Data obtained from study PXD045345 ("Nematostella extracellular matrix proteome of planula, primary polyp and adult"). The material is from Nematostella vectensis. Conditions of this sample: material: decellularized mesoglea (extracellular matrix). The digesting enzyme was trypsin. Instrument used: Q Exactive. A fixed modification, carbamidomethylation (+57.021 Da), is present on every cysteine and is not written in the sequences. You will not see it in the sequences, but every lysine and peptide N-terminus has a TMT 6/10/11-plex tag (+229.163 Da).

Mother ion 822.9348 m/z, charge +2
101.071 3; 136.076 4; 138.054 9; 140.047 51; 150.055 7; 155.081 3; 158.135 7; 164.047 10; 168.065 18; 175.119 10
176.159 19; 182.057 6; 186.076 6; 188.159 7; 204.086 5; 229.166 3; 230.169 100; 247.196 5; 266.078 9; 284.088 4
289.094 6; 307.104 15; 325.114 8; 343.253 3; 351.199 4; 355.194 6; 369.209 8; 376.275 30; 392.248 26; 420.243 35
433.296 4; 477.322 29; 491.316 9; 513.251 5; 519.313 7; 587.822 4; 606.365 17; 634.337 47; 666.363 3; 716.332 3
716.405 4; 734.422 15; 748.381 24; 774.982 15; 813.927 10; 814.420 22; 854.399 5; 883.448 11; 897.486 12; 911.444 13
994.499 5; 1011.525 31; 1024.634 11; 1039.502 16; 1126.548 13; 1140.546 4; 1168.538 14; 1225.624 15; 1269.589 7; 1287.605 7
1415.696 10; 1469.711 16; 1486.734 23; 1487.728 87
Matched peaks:
- 376.275: y(1)
- 477.322: y(2)
- 606.365: y(3)
- 734.422: y(4)
- 897.486: y(5)
- 1011.525: y(6)
- 1126.548: y(7)
- 1225.624: y(8)
- 420.243: b(1)
- 519.313: b(2)
- 634.337: b(3)
- 748.381: b(4)
- 911.444: b(5)
- 1039.502: b(6)
- 1168.538: b(7)
- 1269.589: b(8)
- 716.405: y(4)-H2O
- 994.499: y(6)-NH3
- 392.248: a(1)
- 491.316: a(2)
- 883.448: a(5)
- 1140.546: a(7)
- 813.927: parent-H2O 2+
- 814.420: parent-NH3 2+
- 101.071: imm. Q
- 136.076: imm. Y
- 230.169: cleaved tag
Peptide: W(kyn)VDNYQETK 0.90
PTMs: oxidation to kynurenine on W1 | Calculated mass: 1643.8561 Da | Matched intensity: 55% | Bonds covered: 8 of 8 | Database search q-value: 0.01 | From protein: Failed axon connections homolog (NEMVEDRAFT_v1g98829, A7RZI7) | Residues: 108-116 | Organism: Nematostella vectensis | Precursor neutral mass: 1643.855 Da | Order not fixed by the main ion series: none